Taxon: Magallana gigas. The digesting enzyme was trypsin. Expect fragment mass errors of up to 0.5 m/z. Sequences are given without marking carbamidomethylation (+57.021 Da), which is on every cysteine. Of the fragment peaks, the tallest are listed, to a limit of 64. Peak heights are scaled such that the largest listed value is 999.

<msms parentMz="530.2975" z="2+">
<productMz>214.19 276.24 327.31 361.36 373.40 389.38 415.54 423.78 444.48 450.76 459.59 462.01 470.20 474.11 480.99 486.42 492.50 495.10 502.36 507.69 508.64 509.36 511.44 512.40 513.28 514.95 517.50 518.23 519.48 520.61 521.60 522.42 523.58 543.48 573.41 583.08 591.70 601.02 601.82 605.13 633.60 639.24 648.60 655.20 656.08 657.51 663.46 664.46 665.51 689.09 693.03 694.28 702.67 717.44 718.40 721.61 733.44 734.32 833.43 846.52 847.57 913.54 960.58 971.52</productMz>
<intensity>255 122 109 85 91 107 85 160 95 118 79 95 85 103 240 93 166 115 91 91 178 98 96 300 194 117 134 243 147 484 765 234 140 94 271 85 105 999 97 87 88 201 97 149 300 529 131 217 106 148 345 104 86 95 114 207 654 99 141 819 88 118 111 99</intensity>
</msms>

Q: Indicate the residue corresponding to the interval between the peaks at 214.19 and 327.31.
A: A difference of 113.12 is observed; it matches leucine or isoleucine (L/I), residue mass 113.08.

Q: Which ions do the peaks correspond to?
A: 373.40 (y3), 444.48 (y4), 573.41 (y5), 733.44 (y6), 846.52 (y7), 423.78 (y7^2), 960.58 (y8), 480.99 (y8^2), 214.19 (b2), 327.31 (b3), 913.54 (b8), 470.20 (b4-NH3), 521.60 (precursor-H2O^2), 734.32 (y6 iso1), 847.57 (y7 iso1)

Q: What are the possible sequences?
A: VNICEALLK
Certainty: 99%
Close rivals: none

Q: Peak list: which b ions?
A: b2, b3 and b8.